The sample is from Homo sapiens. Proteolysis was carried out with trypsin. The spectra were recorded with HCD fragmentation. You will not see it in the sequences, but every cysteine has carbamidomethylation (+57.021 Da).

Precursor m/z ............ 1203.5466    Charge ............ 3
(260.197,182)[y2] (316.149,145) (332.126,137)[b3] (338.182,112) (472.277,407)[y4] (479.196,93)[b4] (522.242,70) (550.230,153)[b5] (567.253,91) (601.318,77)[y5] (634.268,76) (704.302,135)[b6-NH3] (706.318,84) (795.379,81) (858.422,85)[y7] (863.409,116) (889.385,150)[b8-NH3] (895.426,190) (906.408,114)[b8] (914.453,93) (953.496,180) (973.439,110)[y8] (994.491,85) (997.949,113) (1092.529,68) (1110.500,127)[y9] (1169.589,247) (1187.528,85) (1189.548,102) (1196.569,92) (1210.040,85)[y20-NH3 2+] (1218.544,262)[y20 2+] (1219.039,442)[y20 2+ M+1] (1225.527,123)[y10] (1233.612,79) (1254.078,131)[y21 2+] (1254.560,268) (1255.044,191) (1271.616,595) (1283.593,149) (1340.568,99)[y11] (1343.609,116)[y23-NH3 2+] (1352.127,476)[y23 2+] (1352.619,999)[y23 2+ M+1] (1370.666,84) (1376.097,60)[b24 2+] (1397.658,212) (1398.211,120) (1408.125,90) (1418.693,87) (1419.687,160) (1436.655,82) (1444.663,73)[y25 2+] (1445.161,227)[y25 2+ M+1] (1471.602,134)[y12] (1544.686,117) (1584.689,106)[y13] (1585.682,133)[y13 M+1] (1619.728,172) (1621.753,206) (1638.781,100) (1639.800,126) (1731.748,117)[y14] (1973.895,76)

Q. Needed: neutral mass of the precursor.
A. That works out to 3607.618 Da: (m/z − 1.00728) × 3.

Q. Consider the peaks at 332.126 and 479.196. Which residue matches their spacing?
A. Observed 147.070, residue mass 147.068, matched to phenylalanine (F).

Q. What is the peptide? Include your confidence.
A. AEMFAK(carb)GQPVAPYNTTQFLMDDHDQEEPDLK
Confidence: good, 95%

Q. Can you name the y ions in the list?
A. y2, y4, y5, y7, y8, y9, y10, y11, y12, y13, y14, y20, y21, y23 and y25.

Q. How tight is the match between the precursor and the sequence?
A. The expected m/z is 1203.5485, making the error -1.5 ppm.

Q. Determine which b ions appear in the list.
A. b3, b4, b5, b8 and b24.